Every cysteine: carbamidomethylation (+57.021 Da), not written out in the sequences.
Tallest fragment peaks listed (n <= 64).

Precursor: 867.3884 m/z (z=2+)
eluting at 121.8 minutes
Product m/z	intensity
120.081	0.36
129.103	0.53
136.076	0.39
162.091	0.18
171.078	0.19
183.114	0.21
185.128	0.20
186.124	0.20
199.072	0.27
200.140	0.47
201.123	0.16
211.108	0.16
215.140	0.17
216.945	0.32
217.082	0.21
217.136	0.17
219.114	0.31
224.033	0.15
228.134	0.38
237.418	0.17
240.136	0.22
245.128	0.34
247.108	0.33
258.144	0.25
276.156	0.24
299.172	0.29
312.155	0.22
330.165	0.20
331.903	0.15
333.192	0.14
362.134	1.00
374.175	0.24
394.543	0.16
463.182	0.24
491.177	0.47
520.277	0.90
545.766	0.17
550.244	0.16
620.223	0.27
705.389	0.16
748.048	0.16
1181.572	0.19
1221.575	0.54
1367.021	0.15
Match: (+26.02)-YGDEEFDFGKPFEK (0.90)
Modified residues: an acetaldehyde adduct on the N-terminus
Error: +0.1 ppm
Matched intensity: 47%
Bond coverage: 7 of 13
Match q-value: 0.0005
Source protein: Lysine--tRNA ligase (lysS, B4F0M6)
Protein positions: 312-325
Protein's organism: Proteus mirabilis
Observed mass: 1732.762 Da
Residues whose order the peaks leave open: Y1-G2, F6-F8, G9-K10, P11-F12, E13-K14
Assignments: 120.081 -> immonium F | 129.103 -> y1-H2O | 136.076 -> immonium Y | 162.091 -> a1 | 219.114 -> a2 | 247.108 -> b2 | 258.144 -> y2-H2O | 276.156 -> y2 | 333.192 -> internal FGK | 362.134 -> b3 | 463.182 -> a4 | 491.177 -> b4 | 520.277 -> y4 | 620.223 -> b5 | 705.389 -> y6

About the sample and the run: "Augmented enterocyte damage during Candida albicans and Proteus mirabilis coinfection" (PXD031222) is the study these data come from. Species in the dataset: Candida albicans and Proteus mirabilis HI4320. Recorded for this sample: strain: HI4320; medium: KBM cell culture medium; treatment: none (unconditioned medium); time: 5 h. Digestion protease: trypsin. These spectra were measured on Q Exactive HF.